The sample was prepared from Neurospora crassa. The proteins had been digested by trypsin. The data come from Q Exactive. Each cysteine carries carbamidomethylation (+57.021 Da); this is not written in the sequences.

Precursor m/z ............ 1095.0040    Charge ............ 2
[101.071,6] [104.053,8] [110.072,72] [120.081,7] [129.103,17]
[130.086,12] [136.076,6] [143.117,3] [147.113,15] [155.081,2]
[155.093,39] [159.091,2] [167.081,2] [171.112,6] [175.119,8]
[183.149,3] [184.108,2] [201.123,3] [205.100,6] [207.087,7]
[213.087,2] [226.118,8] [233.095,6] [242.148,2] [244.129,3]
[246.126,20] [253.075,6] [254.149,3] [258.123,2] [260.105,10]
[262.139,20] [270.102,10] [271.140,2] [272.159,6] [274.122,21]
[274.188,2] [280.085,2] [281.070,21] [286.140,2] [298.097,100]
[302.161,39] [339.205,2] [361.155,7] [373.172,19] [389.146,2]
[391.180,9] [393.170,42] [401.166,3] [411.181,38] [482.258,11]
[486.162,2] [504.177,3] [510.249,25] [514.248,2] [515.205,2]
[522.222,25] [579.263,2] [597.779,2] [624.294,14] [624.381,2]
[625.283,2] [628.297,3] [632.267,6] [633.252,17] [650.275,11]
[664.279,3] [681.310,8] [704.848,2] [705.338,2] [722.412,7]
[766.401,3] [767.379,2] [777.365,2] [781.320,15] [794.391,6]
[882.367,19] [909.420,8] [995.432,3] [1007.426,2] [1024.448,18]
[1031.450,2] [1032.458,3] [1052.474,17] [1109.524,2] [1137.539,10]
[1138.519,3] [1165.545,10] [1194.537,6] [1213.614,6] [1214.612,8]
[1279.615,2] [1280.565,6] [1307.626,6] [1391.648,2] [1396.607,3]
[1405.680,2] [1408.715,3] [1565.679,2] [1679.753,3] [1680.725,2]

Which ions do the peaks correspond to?
147.113 [y1+]; 262.139 [y2+]; 391.180 [y3+]; 522.222 [y4+]; 650.275 [y5+]; 781.320 [y6+]; 882.367 [y7+]; 1052.474 [y9+]; 1165.545 [y10+]; 1280.565 [y11+]; 1679.753 [y15+]; 298.097 [b2+]; 411.181 [b3+]; 510.249 [b4+]; 624.294 [b5+]; 681.310 [b6+]; 794.391 [b7+]; 909.420 [b8+]; 1024.448 [b9+]; 1137.539 [b10+]; 1194.537 [b11+]; 597.779 [b11++]; 1307.626 [b12+]; 704.848 [b13++]; 129.103 [y1-H2O+]; 130.086 [y1-NH3+]; 244.129 [y2-H2O+]; 373.172 [y3-H2O+]; 632.267 [y5-H2O+]; 633.252 [y5-NH3+]; 280.085 [b2-H2O+]; 393.170 [b3-H2O+]; 664.279 [b6-NH3+]; 777.365 [b7-NH3+]; 1007.426 [b9-NH3+]; 1391.648 [b13-NH3+]; 270.102 [a2+]; 766.401 [a7+]; 143.117 [int(GL-CO)]; 171.112 [int(GL)]; 205.100 [int(TM-CO)]; 233.095 [int(TM)]; 246.126 [int(CL-CO)]; 254.149 [int(GLT-H2O)]; 260.105 [int(MQ)]; 271.140 [int(VNG)]; 272.159 [int(GLT)]; 274.122 [int(CL)]; 286.140 [int(GLD)]; 361.155 [int(TMQ)]; 389.146 [int(QME)]; 401.166 [int(GLDD)]; 504.177 [int(QMED)]; 101.071 [Imm-Q]; 104.053 [Imm-M]; 110.072 [Imm-H]

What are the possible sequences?
HCLVNGLDDIGLTMQMEDK
Match confidence: secure, 99%

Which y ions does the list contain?
y1, y2, y3, y4, y5, y6, y7, y9, y10, y11 and y15.

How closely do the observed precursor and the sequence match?
That is an error of -1.3 ppm, since the calculated m/z is 1095.0054.

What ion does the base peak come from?
The peak at m/z 298.097 belongs to b2+, i.e. the first 2 residues (HC), charge 1+.